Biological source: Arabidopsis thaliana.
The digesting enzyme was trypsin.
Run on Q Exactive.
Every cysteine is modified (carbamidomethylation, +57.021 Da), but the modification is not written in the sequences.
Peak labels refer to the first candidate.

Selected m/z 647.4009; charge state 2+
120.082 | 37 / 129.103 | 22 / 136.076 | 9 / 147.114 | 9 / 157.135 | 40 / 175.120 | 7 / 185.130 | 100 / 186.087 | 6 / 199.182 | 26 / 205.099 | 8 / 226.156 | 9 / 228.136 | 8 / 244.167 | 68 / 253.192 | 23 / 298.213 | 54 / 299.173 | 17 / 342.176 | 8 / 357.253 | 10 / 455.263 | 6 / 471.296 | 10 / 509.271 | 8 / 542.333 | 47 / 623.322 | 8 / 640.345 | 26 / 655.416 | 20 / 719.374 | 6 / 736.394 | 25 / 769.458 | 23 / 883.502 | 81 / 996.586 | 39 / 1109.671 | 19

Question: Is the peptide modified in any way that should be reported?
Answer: None.

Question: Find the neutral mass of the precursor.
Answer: 1292.787 Da, obtained as 2 × (m/z − 1.00728).

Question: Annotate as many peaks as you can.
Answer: y1 (147.114) | y2 (244.167) | y3 (357.253) | y4 (471.296) | y5 (542.333) | y6 (655.416) | y7 (769.458) | y8 (883.502) | y9 (996.586) | y10 (1109.671) | b2 (185.130) | b3 (298.213) | y1-18 (129.103) | y2-18 (226.156) | a2 (157.135) | AN internal (186.087) | LN internal (228.136) | NIA internal (299.173) | LNN internal (342.176) | LLNN internal (455.263)

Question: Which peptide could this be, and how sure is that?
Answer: LALLNNIANLPK
Conf.: 0.99
Other contenders: n/a

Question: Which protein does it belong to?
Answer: Glycine--tRNA ligase, chloroplastic/mitochondrial 2 (EDD1, Q8L785), residues 1045 to 1056; it is shared, with other genes numbering 2.

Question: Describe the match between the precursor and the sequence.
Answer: Referenced to the computed m/z of 647.3981, the error is +4.3 ppm.

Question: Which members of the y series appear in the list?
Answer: y1, y2, y3, y4, y5, y6, y7, y8, y9 and y10.

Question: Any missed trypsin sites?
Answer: It has none.